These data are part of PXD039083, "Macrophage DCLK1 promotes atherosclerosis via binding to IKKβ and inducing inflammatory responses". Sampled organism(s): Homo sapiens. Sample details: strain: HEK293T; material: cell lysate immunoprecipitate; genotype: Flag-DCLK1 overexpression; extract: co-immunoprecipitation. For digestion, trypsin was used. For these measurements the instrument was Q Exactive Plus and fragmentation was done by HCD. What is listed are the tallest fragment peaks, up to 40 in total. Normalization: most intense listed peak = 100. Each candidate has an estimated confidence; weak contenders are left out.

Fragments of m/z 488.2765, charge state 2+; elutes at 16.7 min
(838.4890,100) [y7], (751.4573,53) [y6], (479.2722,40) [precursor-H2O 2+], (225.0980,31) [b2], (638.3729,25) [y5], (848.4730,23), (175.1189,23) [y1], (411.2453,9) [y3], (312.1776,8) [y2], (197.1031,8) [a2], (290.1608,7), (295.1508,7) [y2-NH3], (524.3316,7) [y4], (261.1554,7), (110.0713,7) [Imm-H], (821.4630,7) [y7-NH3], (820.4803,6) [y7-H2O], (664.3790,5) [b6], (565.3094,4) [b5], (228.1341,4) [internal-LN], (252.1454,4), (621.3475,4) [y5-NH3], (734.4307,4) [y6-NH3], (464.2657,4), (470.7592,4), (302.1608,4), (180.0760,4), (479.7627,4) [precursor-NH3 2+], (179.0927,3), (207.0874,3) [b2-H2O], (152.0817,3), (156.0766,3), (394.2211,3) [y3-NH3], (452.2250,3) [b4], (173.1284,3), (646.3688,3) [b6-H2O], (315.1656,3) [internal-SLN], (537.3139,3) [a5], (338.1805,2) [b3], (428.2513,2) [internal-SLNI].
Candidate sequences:
1. HSLNIVHR (confidence 0.99)
Chemical formula: C42H70N16O11
Mass error: -2.6 ppm
Cleavages seen: 7 of 7
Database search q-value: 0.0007
Residues the ladder does not order: none